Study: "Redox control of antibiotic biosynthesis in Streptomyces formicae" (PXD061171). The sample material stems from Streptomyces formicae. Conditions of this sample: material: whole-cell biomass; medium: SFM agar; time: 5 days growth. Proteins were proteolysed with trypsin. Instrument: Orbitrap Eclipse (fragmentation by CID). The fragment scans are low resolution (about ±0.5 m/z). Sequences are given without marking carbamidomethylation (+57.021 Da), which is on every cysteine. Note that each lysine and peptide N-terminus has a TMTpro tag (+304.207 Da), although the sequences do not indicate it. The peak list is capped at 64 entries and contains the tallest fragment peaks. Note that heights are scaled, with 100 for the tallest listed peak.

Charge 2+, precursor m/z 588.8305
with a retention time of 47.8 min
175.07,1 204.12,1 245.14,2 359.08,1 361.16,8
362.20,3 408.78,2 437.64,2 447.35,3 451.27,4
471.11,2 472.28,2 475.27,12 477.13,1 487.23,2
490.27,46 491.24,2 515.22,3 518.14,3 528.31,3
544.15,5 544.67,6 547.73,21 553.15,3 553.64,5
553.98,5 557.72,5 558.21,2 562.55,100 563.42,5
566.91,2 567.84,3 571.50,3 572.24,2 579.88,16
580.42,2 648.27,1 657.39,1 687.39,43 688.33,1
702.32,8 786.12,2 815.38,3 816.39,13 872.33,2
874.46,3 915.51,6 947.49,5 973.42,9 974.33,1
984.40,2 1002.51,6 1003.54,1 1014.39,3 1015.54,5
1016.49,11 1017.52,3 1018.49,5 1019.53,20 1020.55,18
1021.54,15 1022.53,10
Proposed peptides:
- GIPDEVSR - 99%
Modifications: only the fixed ones
Molecular formula: C44[13C]7H86N12[15N]2O17
Precursor error: -0.5 ppm
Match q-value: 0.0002
Residues the ladder does not order: none
Ion assignments:
490.27 → y4
687.39 → b4
579.88 → precursor-H2O^2+
816.39 → b5
475.27 → b2
361.16 → y3
702.32 → y6
1002.51 → b7
915.51 → b6
362.20 → b1
447.35 → a2
815.38 → y7
572.24 → b3
491.24 → y4 13C
175.07 → y1
688.33 → b4 13C
1003.54 → b7 13C